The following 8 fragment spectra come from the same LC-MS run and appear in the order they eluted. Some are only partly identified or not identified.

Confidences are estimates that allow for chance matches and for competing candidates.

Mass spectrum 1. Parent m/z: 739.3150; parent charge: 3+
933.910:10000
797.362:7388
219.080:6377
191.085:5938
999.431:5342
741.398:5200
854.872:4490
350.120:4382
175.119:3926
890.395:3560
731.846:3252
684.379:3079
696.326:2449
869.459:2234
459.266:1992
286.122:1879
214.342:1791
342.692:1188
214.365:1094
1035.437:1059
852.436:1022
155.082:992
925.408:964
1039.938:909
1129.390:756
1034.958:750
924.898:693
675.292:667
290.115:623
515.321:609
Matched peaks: none made
Assignment: unidentified

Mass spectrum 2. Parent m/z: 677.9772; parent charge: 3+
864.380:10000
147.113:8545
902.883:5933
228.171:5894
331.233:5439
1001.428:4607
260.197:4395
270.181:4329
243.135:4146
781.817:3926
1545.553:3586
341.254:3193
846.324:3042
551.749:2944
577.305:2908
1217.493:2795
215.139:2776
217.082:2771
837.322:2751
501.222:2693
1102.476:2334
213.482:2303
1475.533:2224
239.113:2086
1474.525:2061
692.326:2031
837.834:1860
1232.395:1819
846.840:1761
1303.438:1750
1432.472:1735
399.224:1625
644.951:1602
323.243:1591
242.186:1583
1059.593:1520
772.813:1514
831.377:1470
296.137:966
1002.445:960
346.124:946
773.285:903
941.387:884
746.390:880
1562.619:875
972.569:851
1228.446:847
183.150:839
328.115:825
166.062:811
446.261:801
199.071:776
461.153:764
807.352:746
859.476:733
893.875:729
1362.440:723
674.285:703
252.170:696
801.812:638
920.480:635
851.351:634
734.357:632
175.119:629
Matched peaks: 147.113 -> y1, 199.071 -> internal ES-H2O, 215.139 -> internal LE-CO, 217.082 -> internal ES, 228.171 -> b2, 239.113 -> internal TH, 242.186 -> y2-H2O, 243.135 -> internal LE, 260.197 -> y2, 296.137 -> internal THG, 323.243 -> b3-H2O, 328.115 -> internal ESQ[Deamidated]-H2O, 331.233 -> y3, 341.254 -> b3, 346.124 -> internal ESQ[Deamidated], 446.261 -> y4, 461.153 -> internal SQ[Deamidated]ED, 501.222 -> y9²⁺, 551.749 -> y10²⁺, 577.305 -> y5, 644.951 -> y17³⁺, 692.326 -> y6, 772.813 -> y14-H2O²⁺, 781.817 -> y14²⁺, 807.352 -> y7, 837.322 -> y15-H2O²⁺, 837.834 -> y15-NH3²⁺, 846.324 -> y15²⁺, 851.351 -> b15²⁺, 864.380 -> y8, 893.875 -> y16-H2O²⁺, 902.883 -> y16²⁺, 1001.428 -> y9, 1102.476 -> y10, 1217.493 -> y11, 1562.619 -> y14
Assignment: VKLESQ[Deamidated]EDTHGDDMDALK
P(correct): 95%
Mods: deamidation on Q6
Chemical formula: C83H134N22O35S
Order not shown by the fragments: S5-E7

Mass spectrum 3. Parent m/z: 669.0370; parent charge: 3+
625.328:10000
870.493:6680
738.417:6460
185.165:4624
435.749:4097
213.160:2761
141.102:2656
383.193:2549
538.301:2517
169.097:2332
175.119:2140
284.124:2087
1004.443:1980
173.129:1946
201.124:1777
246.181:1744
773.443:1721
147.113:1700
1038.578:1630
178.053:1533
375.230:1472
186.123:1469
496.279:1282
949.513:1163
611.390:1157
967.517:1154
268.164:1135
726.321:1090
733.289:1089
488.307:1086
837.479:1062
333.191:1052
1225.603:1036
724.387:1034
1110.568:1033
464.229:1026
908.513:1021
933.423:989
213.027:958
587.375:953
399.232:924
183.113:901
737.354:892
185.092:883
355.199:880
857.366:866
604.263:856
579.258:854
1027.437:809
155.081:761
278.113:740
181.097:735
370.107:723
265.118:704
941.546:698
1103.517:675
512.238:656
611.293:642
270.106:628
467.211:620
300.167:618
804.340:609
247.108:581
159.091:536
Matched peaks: 147.113 -> y1, 185.165 -> a2, 213.160 -> b2, 246.181 -> y2, 270.106 -> internal PDG, 284.124 -> internal PGE, 375.230 -> y3, 383.193 -> internal PGEV, 399.232 -> internal VK[Carbamidomethyl]N, 435.749 -> y8²⁺, 488.307 -> y4, 496.279 -> internal PGEVI, 587.375 -> y5, 611.390 -> b5, 773.443 -> y7, 870.493 -> y8, 941.546 -> y9, 949.513 -> b9-H2O, 967.517 -> b9, 1038.578 -> y10
Assignment: VIVK[Carbamidomethyl]NPDGSPAPGEVIEVK
P(correct): 75%

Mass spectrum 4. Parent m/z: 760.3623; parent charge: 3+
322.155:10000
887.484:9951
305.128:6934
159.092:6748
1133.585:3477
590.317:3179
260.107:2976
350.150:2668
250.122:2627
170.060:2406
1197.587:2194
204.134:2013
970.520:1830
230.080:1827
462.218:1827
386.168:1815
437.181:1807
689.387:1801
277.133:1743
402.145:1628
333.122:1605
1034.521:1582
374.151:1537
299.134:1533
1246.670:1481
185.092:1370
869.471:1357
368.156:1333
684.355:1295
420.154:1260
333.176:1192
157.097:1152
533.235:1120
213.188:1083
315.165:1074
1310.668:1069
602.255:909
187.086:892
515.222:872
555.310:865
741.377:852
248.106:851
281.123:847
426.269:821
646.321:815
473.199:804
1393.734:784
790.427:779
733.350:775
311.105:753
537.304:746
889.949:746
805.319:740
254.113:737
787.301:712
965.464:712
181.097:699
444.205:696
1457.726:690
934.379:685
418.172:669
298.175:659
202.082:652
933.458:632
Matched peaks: 157.097 -> internal SP-CO, 159.092 -> imm(W), 185.092 -> internal SP, 202.082 -> internal SN, 204.134 -> y2, 281.123 -> internal PSN-H2O, 298.175 -> internal PTV, 299.134 -> internal PSN, 311.105 -> internal YM[Oxidation], 315.165 -> y3-H2O, 322.155 -> a2, 333.176 -> y3, 350.150 -> b2, 386.168 -> internal SPSN, 426.269 -> internal PTVK, 437.181 -> b3, 444.205 -> y4-H2O, 462.218 -> y4, 533.235 -> internal PSNSF, 555.310 -> internal PTVKE, 590.317 -> y5, 646.321 -> internal PSNSFI, 684.355 -> internal PTVKEE, 689.387 -> y6, 790.427 -> y7, 805.319 -> b7-NH3, 869.471 -> y8-H2O, 887.484 -> y8, 965.464 -> y17²⁺, 970.520 -> y9-CH4SO, 1034.521 -> y9, 1133.585 -> y10-CH4SO, 1197.587 -> y10, 1246.670 -> y11-CH4SO, 1310.668 -> y11, 1393.734 -> y12-CH4SO, 1457.726 -> y12
Assignment: WYSPSNSFIYM[Oxidation]PTVKEEGK
P(correct): 75%

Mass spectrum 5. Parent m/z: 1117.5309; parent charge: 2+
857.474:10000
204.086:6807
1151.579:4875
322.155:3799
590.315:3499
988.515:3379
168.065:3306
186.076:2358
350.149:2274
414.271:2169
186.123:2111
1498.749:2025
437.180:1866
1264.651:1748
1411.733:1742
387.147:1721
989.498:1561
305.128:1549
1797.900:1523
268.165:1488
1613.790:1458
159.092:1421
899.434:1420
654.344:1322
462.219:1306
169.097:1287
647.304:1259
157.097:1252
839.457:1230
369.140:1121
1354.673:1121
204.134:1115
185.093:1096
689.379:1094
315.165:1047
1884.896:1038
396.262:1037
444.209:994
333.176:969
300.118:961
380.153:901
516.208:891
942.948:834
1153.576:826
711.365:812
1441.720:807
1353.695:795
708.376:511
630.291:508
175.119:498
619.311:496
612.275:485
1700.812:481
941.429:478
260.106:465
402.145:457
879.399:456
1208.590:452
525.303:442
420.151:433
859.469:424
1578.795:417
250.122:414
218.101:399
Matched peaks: 157.097 -> internal SP-CO, 159.092 -> imm(W), 169.097 -> internal PA, 185.093 -> internal SP, 186.123 -> y2-H2O, 204.134 -> y2, 268.165 -> internal PAV, 300.118 -> internal PSN[Deamidated], 315.165 -> y3-H2O, 322.155 -> a2, 333.176 -> y3, 350.149 -> b2, 387.147 -> internal SPSN[Deamidated], 396.262 -> internal PAVK, 437.180 -> b3, 444.209 -> y4-H2O, 462.219 -> y4, 525.303 -> internal PAVKE, 590.315 -> y5, 647.304 -> internal PSN[Deamidated]SFI, 654.344 -> internal PAVKEE, 689.379 -> y6, 839.457 -> y8-H2O, 857.474 -> y8, 899.434 -> y16²⁺, 942.948 -> y17²⁺, 988.515 -> y9, 1151.579 -> y10, 1264.651 -> y11, 1411.733 -> y12, 1498.749 -> y13, 1613.790 -> y14, 1700.812 -> y15, 1797.900 -> y16, 1884.896 -> y17
Assignment: WYSPSN[Deamidated]SFIYMPAVKEEGK
P(correct): 99%
Mods: deamidation on N6
Chemical formula: C104H148N22O31S
Order not shown by the fragments: W1-Y2, P12-A13, G18-K19

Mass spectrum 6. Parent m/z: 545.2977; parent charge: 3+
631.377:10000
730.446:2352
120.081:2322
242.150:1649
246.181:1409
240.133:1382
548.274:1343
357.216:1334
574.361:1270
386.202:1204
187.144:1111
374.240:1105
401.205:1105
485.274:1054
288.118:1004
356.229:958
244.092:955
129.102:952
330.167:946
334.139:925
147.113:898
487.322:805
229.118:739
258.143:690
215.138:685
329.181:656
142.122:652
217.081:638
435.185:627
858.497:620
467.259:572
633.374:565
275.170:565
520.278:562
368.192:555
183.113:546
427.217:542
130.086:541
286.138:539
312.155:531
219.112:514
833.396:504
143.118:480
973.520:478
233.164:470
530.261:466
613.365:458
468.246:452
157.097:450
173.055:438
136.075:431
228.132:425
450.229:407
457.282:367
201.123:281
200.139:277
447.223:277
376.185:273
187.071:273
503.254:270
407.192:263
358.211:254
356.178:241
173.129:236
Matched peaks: 120.081 -> imm(F), 129.102 -> y1-H2O, 130.086 -> y1-NH3, 147.113 -> y1, 157.097 -> internal VG, 173.055 -> internal DG, 173.129 -> internal SL-CO, 183.113 -> internal SL-H2O, 187.071 -> internal DA, 187.144 -> a2, 200.139 -> internal QV-CO, 201.123 -> internal SL, 215.138 -> b2, 217.081 -> internal TD, 219.112 -> internal AF, 228.132 -> internal QV, 229.118 -> internal LD, 240.133 -> internal GSL-H2O, 242.150 -> internal LQ, 244.092 -> internal DGA, 246.181 -> y2, 258.143 -> internal GSL, 286.138 -> internal LDG, 288.118 -> internal TDA, 312.155 -> b3-H2O, 329.181 -> internal SLQ, 330.167 -> b3, 334.139 -> internal DAF, 356.229 -> y3-H2O, 357.216 -> y3-NH3, 374.240 -> y3, 376.185 -> internal FLD, 386.202 -> internal GSLQ, 401.205 -> b4, 435.185 -> internal TDAF, 447.223 -> internal DAFL, 487.322 -> y4, 520.278 -> a5, 530.261 -> b5-H2O, 548.274 -> b5, 574.361 -> y5, 613.365 -> y6-H2O, 631.377 -> y6, 730.446 -> y7, 833.396 -> b8, 858.497 -> y9, 973.520 -> y10
Assignment: LTDAFLDGAVGSLQVK
P(correct): 75%

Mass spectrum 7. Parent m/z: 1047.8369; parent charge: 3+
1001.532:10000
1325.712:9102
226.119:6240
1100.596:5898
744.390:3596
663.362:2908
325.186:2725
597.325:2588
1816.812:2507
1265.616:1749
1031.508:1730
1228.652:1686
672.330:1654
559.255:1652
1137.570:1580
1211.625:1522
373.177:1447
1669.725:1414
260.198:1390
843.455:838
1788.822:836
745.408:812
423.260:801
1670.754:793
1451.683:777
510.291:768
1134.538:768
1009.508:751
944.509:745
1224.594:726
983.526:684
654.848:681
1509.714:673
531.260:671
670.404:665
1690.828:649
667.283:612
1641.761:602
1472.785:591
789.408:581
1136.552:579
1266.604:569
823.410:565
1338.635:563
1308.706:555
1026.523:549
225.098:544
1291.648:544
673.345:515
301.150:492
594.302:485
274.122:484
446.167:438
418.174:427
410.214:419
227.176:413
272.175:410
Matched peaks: 225.098 -> internal SH, 226.119 -> internal PQ, 227.176 -> internal IL, 260.198 -> y2, 325.186 -> internal PQV, 373.177 -> b4, 423.260 -> y3, 446.167 -> internal SGDW, 510.291 -> y4, 531.260 -> a5, 559.255 -> b5, 597.325 -> y5, 654.848 -> y12-NH3²⁺, 663.362 -> y12²⁺, 672.330 -> b6, 744.390 -> y6, 843.455 -> y7, 944.509 -> y8, 983.526 -> y9-H2O, 1001.532 -> y9, 1009.508 -> b9, 1100.596 -> y10, 1137.570 -> b10, 1211.625 -> y11-NH3, 1228.652 -> y11, 1266.604 -> b11, 1308.706 -> y12-NH3, 1325.712 -> y12, 1472.785 -> y13, 1509.714 -> b14, 1669.725 -> b15, 1816.812 -> b16
Assignment: ISGDWILSHQQ[Deamidated]ADGC[Carbamidomethyl]FPQVGTVFSSYLK
P(correct): 55%
Other candidates: ISGDWILSHQQADGC[Carbamidomethyl]FPQVGTVFSSYLK at M+1, probability 15%
The extra dalton could be deamidation or an isotope peak.

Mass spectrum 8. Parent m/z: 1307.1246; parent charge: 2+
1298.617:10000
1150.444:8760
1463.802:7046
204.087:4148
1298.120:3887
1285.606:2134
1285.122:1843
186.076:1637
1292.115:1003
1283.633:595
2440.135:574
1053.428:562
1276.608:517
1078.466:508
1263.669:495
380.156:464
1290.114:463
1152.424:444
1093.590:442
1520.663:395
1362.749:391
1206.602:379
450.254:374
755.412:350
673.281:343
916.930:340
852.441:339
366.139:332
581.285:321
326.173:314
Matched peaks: 450.254 -> y4, 581.285 -> y5, 852.441 -> y8, 1093.590 -> y10, 1150.444 -> b11, 1206.602 -> y23²⁺, 1263.669 -> y12, 1298.120 -> prec-H2O²⁺, 1298.617 -> prec-NH3²⁺, 1362.749 -> y13, 1463.802 -> y14, 1520.663 -> b15
Assignment: NSFGGFSSTQDTVVALQALSMFGAR with a sodium ion in place of a proton (+21.982 Da); the site is not settled
P(correct): 40%

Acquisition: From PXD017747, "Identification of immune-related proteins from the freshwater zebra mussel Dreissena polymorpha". Species sampled: Dreissena polymorpha. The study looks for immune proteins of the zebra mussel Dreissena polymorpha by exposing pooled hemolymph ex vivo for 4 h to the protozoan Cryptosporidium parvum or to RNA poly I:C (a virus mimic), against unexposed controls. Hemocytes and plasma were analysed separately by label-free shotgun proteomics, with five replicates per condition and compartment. Digestion enzyme: trypsin. The instrument in this experiment was Q Exactive HF.